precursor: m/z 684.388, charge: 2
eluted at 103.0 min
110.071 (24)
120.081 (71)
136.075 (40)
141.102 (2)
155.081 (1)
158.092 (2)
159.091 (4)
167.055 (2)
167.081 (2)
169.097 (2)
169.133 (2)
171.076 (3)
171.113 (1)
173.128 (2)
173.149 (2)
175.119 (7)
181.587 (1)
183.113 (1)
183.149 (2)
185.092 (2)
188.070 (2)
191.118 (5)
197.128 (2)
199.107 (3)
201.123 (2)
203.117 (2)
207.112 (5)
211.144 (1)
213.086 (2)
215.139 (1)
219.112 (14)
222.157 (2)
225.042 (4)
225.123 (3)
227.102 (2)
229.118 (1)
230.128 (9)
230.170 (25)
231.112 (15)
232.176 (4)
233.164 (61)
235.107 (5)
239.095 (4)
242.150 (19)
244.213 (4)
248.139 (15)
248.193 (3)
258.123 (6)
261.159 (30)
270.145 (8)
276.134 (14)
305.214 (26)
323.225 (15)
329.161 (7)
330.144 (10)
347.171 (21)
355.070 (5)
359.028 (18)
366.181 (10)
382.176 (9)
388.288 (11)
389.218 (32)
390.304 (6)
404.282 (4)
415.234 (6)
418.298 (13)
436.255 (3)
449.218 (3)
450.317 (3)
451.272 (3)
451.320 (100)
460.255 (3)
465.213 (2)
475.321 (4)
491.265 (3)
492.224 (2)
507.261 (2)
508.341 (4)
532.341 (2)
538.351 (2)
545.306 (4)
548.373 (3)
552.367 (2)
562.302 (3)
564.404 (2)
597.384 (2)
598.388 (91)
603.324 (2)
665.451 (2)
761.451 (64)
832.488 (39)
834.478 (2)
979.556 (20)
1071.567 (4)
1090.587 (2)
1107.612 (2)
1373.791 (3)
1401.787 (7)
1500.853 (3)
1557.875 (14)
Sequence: FLQFAYFK(+304.21) [99%]
PTMs: a TMTpro tag on K8 | Formula: C64[13C]7H99N11[15N]2O14 | Calculated monoisotopic mass: 1366.7610 Da | Intensity explained: 66% | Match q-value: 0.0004 | From protein: Cartilage-associated protein (Crtap, Q9CYD3) | Protein positions: 149-156 | Protein's organism: Mus musculus | Residues whose order the peaks leave open: F1-L2
Ion assignments:
  451.320 y1
  598.388 y2
  761.451 y3
  832.488 y4
  979.556 y5
  1107.612 y6
  261.159 b2
  389.218 b3
  1090.587 y6-NH3
  233.164 a2
  191.118 internal FA-CO
  207.112 internal AY-CO
  219.112 internal FA
  235.107 internal AY
  242.150 internal LQ
  248.139 internal QF-CO
  276.134 internal QF
  347.171 internal QFA
  382.176 internal FAY
  460.255 internal LQFA
  120.081 F immonium
  136.075 Y immonium
  305.214 intact tag

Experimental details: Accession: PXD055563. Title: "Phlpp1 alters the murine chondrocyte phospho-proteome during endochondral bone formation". Taxon: Mus musculus. Proteolysis: trypsin. Instrument for these spectra: Orbitrap Fusion Lumos.